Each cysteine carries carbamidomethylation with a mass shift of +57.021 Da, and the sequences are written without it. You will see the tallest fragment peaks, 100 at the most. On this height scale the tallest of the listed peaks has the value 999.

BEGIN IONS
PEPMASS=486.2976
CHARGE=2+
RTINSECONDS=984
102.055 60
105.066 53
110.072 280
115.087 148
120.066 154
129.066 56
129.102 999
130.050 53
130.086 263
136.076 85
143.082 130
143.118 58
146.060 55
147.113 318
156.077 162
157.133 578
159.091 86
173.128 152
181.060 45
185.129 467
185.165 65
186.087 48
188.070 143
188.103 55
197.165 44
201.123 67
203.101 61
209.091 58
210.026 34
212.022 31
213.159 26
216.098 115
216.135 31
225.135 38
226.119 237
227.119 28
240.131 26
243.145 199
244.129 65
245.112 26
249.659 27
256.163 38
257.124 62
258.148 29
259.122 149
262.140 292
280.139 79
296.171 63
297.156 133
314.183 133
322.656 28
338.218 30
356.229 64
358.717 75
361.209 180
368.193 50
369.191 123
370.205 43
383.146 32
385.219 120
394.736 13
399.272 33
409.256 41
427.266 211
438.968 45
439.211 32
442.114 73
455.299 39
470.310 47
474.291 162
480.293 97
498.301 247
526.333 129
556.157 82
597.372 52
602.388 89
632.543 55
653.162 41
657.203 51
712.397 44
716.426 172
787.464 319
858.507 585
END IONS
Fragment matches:
mz,ion
147.113,y1
262.140,y2
361.209,y3
474.291,y4
602.388,y5
716.426,y6
358.717,y6 2+
787.464,y7
858.507,y8
185.129,b2
256.163,b3
370.205,b4
498.301,b5
249.659,b5 2+
129.102,y1-H2O
130.086,y1-NH3
244.129,y2-H2O
245.112,y2-NH3
480.293,b5-H2O
157.133,a2
470.310,a5
115.087,AA-CO internal
143.082,AA internal
185.165,IV-CO internal
186.087,AN internal
213.159,IV internal
243.145,NK internal
257.124,AAN internal
314.183,ANK internal
356.229,NKI internal
385.219,AANK internal
427.266,ANKI internal
455.299,NKIV internal
First choice: IAANKIVDK (99%)
Mods: none
Elemental formula: C43H78N12O13
Theoretical neutral mass: 970.5811 Da
Protein's organism: Pseudomonas aeruginosa
Specificity: one end was not made by the enzyme

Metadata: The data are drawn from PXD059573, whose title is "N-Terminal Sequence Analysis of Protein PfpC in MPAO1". Organism: Pseudomonas aeruginosa PAO1. Conditions of this sample: strain: MPAO1; extract: in-gel protease digest. Enzymatic digestion was performed using chymotrypsin. The instrument in this experiment was Q Exactive HF.